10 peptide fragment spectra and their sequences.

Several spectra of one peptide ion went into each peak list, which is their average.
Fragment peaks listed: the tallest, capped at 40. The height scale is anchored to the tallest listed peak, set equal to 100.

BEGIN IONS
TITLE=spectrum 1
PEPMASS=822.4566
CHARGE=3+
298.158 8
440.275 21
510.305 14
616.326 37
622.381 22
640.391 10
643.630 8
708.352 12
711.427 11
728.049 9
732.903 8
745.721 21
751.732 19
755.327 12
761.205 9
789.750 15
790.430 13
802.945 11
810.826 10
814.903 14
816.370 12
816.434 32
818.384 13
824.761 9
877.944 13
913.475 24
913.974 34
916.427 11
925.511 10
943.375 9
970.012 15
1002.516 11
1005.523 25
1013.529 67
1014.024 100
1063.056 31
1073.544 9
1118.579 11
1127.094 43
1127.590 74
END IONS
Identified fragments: y6 (616.326) | y8 (816.434) | y9 (1002.516) | y10 (1073.544) | y16++ (877.944) | y17++ (913.475) | y18++ (970.012) | y19++ (1013.529) | y20++ (1063.056) | y21++ (1127.094) | y21+++ (751.732) | b4 (440.275) | b6 (640.391) | b7 (711.427) | b17++ (925.511) | y21-NH3++ (1118.579) | b6-H2O (622.381) | y17++ M+1 (913.974) | y19++ M+1 (1014.024) | y21++ M+1 (1127.590)
Ranking:
1. VIQVSLANLLHGFAWSLPDGVTK (90%)
PTMs: none

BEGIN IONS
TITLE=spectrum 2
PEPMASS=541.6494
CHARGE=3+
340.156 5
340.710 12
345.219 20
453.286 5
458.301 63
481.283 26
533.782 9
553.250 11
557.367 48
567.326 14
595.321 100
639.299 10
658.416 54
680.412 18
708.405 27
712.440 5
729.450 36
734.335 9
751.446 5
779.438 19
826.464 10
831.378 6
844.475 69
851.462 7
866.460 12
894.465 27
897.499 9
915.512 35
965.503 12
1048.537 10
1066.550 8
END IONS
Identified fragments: y3 (345.219) | y4 (458.301) | y5 (557.367) | y6 (658.416) | y7 (729.450) | y8 (844.475) | y9 (915.512) | b4 (481.283) | b5 (595.321) | b6 (708.405) | b7 (779.438) | b8 (894.465) | b9 (965.503) | b10 (1066.550) | b10++ (533.782) | y8-H2O (826.464) | y9-H2O (897.499) | b10-H2O (1048.537) | a4 (453.286) | a5 (567.326) | a6 (680.412) | a7 (751.446) | a8 (866.460) | PQN internal (340.156) | PQNLAD internal (639.299)
Ranking:
1. VRPQNLADATVLAVR (99%)
PTMs: none

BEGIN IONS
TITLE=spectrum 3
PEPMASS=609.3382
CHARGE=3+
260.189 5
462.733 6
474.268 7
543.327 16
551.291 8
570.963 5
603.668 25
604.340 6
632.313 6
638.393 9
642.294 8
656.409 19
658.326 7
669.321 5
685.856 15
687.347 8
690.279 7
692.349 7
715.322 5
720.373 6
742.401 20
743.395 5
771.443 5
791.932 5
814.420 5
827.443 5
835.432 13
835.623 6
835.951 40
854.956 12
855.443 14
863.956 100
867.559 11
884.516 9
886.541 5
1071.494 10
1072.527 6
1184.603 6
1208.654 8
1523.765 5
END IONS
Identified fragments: y2 (260.189) | y4 (543.327) | y5 (656.409) | y6 (771.443) | y7 (884.516) | y9++ (604.340) | y10++ (685.856) | y11++ (742.401) | y12++ (791.932) | y13++ (835.432) | y14++ (863.956) | y14-H2O++ (854.956) | y14-NH3++ (855.443) | b8-H2O++ (462.733) | prec-NH3+++ (603.668)
Ranking:
1. VGSVLYHWLDLPWLK (99%)
PTMs: none

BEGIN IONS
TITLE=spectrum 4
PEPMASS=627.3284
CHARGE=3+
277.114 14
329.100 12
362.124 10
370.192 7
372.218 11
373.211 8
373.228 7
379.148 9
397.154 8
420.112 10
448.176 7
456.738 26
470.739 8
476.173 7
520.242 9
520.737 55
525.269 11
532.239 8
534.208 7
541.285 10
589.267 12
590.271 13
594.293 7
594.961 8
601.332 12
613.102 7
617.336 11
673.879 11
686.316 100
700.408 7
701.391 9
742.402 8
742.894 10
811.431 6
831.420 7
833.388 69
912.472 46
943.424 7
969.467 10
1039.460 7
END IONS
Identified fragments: y5 (601.332) | y6 (700.408) | y8 (912.472) | y8++ (456.738) | y9++ (525.269) | y11++ (617.336) | y12++ (673.879) | y13++ (742.402) | y15+++ (594.293) | b3 (397.154) | b4 (534.208) | b7 (831.420) | b3-H2O (379.148) | y13++ M+1 (742.894)
Ranking:
1. VC(cam)HHLAIHPDVVQAQR (90%)
PTMs: carbamidomethylation on C2

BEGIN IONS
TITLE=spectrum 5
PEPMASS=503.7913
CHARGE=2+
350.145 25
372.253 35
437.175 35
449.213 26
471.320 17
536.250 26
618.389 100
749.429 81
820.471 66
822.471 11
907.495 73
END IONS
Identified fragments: y3 (372.253) | y4 (471.320) | y5 (618.389) | y6 (749.429) | y7 (820.471) | y8 (907.495) | b5 (536.250) | AMF internal (350.145) | SAMF internal (437.175) | AMFV internal (449.213)
Ranking:
1. VSAMFVKPK (99%)
PTMs: none

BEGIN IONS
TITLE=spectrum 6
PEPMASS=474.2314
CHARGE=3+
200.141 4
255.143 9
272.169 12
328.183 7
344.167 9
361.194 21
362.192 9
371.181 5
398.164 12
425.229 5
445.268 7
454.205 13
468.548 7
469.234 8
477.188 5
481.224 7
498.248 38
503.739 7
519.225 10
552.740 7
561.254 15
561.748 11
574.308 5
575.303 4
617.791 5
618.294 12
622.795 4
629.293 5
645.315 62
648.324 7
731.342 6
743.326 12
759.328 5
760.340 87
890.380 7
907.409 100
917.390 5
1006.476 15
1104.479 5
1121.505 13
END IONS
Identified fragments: y2 (361.194) | y3 (498.248) | y4 (645.315) | y5 (760.340) | y6 (907.409) | y6++ (454.205) | y7 (1006.476) | y7++ (503.739) | y8 (1121.505) | y8++ (561.254) | y9++ (617.791) | y2-NH3 (344.167) | y3-NH3 (481.224) | y5-NH3 (743.326) | y6-NH3 (890.380) | y8-NH3 (1104.479) | y8-NH3++ (552.740) | a2 (272.169) | prec-NH3+++ (468.548) | IDV internal (328.183) | DVFD internal (477.188) | y2 M+1 (362.192) | y8++ M+1 (561.748)
Ranking:
1. WIDVFDFHWR (99%)
PTMs: none

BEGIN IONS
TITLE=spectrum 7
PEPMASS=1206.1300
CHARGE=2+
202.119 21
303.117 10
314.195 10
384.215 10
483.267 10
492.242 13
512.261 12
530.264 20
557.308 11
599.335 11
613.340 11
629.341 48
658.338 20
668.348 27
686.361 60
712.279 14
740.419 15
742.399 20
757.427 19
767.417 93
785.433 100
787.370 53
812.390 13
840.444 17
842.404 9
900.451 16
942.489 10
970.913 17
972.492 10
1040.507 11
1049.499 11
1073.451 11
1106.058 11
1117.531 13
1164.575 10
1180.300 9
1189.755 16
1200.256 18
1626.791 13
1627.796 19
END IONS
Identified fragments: y6 (658.338) | y7 (787.370) | y8 (900.451) | y14 (1626.791) | y19++ (1049.499) | y20++ (1106.058) | b3 (314.195) | b5 (530.264) | b6 (629.341) | b7 (686.361) | b8 (785.433) | y19-H2O++ (1040.507) | b5-H2O (512.261) | b7-H2O (668.348) | b8-H2O (767.417) | a8 (757.427) | y14 M+1 (1627.796)
Ranking:
1. TVLDTVGVPIWQMAIEPLDDAK (90%)
PTMs: none

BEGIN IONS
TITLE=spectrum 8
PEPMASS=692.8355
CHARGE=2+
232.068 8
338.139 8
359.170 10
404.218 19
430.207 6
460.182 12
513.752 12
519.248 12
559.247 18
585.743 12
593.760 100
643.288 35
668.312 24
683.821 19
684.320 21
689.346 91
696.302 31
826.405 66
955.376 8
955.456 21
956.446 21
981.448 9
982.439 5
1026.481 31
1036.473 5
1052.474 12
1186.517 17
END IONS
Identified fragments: y4 (404.218) | y5 (519.248) | y7 (689.346) | y8 (826.405) | y9 (955.456) | y10 (1026.481) | y10++ (513.752) | y11 (1186.517) | y11++ (593.760) | y12++ (643.288) | b3 (359.170) | b4 (430.207) | b5 (559.247) | b6 (696.302) | b9 (981.448) | b10 (1052.474) | a6 (668.312) | prec-H2O++ (683.821) | prec-NH3++ (684.320) | C(cam)A internal (232.068) | AEH internal (338.139) | VC(cam)AE internal (460.182) | y9 M+1 (956.446) | b9 M+1 (982.439)
Ranking:
1. VVC(cam)AEHGIDATGR (99%)
PTMs: carbamidomethylation on C3

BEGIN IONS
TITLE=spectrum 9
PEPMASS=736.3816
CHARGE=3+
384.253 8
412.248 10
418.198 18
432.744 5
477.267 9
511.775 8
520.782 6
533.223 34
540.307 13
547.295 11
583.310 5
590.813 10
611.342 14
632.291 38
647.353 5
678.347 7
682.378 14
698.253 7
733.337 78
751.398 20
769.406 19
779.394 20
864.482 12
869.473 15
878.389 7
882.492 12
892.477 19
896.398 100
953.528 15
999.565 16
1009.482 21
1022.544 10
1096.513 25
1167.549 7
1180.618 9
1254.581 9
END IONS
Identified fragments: y4 (418.198) | y5 (533.223) | y6 (632.291) | y7 (733.337) | y8 (896.398) | y9 (1009.482) | y10 (1096.513) | y11 (1167.549) | y12 (1254.581) | b5 (412.248) | b7 (540.307) | b8 (611.342) | b9 (682.378) | b10 (769.406) | b11 (882.492) | b12 (953.528) | y8-H2O (878.389) | b10-H2O (751.398) | b11-H2O (864.482) | b13-H2O (1022.544) | b15-H2O (1180.618) | a5 (384.253) | LYTV internal (477.267)
Ranking:
1. VAAGLGAAASLASASLYTVDGGER (99%)
PTMs: none

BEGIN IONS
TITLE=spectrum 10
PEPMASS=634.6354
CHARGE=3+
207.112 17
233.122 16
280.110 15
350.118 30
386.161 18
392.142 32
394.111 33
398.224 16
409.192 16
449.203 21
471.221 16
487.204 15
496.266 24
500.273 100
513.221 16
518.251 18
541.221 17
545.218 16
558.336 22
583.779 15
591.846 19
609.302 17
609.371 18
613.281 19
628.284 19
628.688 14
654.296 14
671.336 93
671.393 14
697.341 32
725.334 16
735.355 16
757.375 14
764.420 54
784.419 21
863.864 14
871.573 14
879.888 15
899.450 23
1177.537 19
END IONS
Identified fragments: y4 (500.273) | y6 (671.336) | y7 (784.419) | y8 (899.450) | y10 (1177.537) | b4 (541.221) | b6 (725.334) | y6-NH3 (654.296) | a4 (513.221) | a6 (697.341)
Ranking:
1. VYDYALYN(deam)DLGNPDLR (90%)
PTMs: deamidation on N8

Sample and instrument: The specimen is from Zea mays. Note that fragmentation was by CID.